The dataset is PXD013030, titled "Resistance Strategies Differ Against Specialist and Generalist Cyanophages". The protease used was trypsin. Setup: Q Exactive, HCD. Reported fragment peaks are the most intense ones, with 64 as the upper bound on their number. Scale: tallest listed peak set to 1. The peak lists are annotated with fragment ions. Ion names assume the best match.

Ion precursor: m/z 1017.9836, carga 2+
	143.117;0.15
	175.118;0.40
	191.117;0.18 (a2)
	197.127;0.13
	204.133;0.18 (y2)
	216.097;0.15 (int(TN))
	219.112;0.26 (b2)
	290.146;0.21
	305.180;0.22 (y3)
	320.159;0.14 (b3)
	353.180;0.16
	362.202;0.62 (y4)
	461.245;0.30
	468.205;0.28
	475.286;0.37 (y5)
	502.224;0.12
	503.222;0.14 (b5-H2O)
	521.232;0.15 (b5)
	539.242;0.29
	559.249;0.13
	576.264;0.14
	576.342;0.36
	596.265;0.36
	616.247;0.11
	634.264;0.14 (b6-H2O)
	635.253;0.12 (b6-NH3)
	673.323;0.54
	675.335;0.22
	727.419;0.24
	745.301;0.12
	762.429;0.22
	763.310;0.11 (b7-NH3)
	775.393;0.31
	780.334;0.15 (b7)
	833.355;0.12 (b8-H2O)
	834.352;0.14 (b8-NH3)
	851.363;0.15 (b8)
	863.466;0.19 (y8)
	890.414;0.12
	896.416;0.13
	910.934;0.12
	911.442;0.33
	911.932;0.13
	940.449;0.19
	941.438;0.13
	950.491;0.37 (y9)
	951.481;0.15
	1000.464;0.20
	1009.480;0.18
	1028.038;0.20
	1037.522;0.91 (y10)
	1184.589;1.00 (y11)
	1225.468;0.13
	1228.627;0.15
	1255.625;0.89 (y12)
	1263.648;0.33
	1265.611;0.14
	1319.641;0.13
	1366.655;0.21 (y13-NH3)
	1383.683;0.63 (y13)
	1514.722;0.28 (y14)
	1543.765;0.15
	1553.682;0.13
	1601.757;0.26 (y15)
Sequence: AFTNSMQAFSSTWTLGTGK (0.99)
Mods: none | Calculated monoisotopic mass: 2033.9517 Da | Precursor mass error: +0.5 ppm | Measured neutral mass: 2033.953 Da